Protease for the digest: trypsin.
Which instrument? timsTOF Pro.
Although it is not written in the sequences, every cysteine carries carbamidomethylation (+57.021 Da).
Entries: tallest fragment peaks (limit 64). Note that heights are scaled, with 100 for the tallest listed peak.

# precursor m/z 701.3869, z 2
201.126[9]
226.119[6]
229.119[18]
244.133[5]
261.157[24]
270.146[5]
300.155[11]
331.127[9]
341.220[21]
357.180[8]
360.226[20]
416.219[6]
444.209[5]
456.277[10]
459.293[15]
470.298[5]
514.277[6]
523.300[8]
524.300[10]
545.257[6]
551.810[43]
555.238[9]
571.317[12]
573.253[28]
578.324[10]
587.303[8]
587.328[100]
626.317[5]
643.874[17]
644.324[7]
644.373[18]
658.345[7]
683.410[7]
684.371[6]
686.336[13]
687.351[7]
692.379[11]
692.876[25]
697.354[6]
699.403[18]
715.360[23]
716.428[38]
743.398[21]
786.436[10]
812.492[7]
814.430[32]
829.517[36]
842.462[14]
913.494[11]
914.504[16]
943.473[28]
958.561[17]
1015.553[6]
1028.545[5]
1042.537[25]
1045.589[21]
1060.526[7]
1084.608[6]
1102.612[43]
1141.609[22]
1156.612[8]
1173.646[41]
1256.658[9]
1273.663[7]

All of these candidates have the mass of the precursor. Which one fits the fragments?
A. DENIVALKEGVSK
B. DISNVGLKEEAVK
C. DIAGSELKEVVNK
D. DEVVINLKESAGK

The peptide is DIAGSELKEVVNK (C).

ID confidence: 99%
What each peak is: 201.126 = a2; 229.119 = b2; 244.133 = y2-NH3; 261.157 = y2; 300.155 = b3; 357.180 = b4; 360.226 = y3; 444.209 = b5; 459.293 = y4; 470.298 = internal-LKEV; 523.300 = y9++; 545.257 = a6; 551.810 = y10++; 555.238 = b6-H2O; 571.317 = b11++; 573.253 = b6; 578.324 = y11-H2O++; 587.328 = y11++; 643.874 = y12++; 644.373 = y12++ isotope; 658.345 = a7; 686.336 = b7; 692.379 = precursor-H2O++; 692.876 = precursor-NH3++; 699.403 = y6-NH3; 716.428 = y6; 786.436 = a8; 812.492 = y7-NH3; 814.430 = b8; 829.517 = y7; 943.473 = b9; 958.561 = y8; 1042.537 = b10; 1045.589 = y9; 1084.608 = y10-H2O; 1102.612 = y10; 1141.609 = b11; 1156.612 = y11-NH3; 1173.646 = y11